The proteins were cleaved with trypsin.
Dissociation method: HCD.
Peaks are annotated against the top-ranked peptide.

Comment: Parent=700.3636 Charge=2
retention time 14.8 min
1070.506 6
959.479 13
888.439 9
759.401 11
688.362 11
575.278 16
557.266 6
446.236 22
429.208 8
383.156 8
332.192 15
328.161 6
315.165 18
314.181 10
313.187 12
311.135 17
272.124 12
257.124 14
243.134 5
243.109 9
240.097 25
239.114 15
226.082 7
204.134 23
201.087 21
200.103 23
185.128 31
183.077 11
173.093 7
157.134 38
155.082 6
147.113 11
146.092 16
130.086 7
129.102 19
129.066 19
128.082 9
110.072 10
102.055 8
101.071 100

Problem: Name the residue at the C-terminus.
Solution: Lysine (K).

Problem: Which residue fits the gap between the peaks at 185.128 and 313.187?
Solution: Peak-to-peak difference 128.059; matches glutamine (Q), residue mass 128.059.

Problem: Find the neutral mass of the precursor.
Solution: Neutral mass: 1398.713 Da; formula: (m/z − 1.00728) × 2.

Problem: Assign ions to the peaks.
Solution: [(147.113, "y1 +K"), (204.134, "y2 +G"), (332.192, "y3 +Q"), (446.236, "y4 +N"), (575.278, "y5 +E"), (688.362, "y6 +L"), (759.401, "y7 +A"), (888.439, "y8 +E"), (959.479, "y9 +A"), (185.128, "b2 +LA"), (313.187, "b3 +Q"), (129.102, "y1-H2O"), (130.086, "y1-NH3"), (314.181, "y3-H2O"), (315.165, "y3-NH3"), (429.208, "y4-NH3"), (557.266, "y5-H2O"), (1070.506, "y10-NH3"), (157.134, "a2"), (173.093, "AE-CO internal"), (183.077, "AE-H2O internal"), (200.103, "AQ internal"), (201.087, "AE internal"), (243.109, "NQ internal"), (243.134, "LE internal"), (257.124, "QQ internal"), (272.124, "AEA internal"), (328.161, "AQQ internal"), (101.071, "imm. Q"), (102.055, "imm. E")]

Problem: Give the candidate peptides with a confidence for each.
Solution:
#1 LAQQAEALENQGK (confidence 99%)